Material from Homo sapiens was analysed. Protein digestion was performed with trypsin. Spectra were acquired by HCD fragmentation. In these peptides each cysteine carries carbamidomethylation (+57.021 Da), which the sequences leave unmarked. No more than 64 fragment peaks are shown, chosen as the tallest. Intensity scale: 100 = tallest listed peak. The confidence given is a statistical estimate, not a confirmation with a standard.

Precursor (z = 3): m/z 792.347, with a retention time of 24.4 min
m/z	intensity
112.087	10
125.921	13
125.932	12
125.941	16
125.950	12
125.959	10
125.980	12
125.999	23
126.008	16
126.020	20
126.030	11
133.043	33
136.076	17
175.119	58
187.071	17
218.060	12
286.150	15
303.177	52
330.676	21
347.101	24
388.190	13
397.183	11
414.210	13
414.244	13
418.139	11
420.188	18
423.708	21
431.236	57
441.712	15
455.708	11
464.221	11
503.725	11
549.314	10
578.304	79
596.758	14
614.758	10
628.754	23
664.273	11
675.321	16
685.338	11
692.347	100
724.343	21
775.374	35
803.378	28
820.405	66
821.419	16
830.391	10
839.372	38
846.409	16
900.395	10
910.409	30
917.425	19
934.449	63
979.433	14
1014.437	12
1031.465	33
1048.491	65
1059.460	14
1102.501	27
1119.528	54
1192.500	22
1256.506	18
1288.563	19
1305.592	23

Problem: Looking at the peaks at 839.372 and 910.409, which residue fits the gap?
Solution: The difference is 71.037, which corresponds to alanine (A), residue mass 71.037.

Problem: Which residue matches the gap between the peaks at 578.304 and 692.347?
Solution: The step is 114.043; asparagine (N) has residue mass 114.043 and matches it.

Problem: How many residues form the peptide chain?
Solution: The peptide has 19 residues.

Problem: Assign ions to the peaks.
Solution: y1 (175.12); y2 (303.18); y3 (431.24); y4 (578.30); y5 (692.35); y6 (820.41); y7 (934.45); y8 (1048.49); y9 (1119.53); y11 (1305.59); b3 (414.24); b5 (724.34); b6 (839.37); b6^2 (420.19); b7 (910.41); b7^2 (455.71); b10 (1256.51); b10^2 (628.75); b11^2 (664.27); y2-NH3 (286.15); y3-NH3 (414.21); y5-NH3 (675.32); y6-NH3 (803.38); y7-NH3 (917.43); y8-NH3 (1031.47); y9-NH3 (1102.50); y11-NH3 (1288.56); b6-CH4SO (775.37); b7-CH4SO (846.41); b10-CH4SO (1192.50); DA internal (187.07); CG internal (218.06); DAC internal (347.10); ACGE internal (418.14); R-NH3 immonium (112.09); C(cam) immonium (133.04); Y immonium (136.08)

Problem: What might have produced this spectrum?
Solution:
1. RKEYM[+15.9949]DACGEANNQNFQQR (99%)

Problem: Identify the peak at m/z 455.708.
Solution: That peak, m/z 455.708, is b7^2: the first 7 residues (RKEYMDA), charge 2+.

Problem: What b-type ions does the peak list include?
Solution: b3, b5, b6, b7, b10 and b11.

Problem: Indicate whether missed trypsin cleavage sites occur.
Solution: 2, C-terminal to R1 and K2.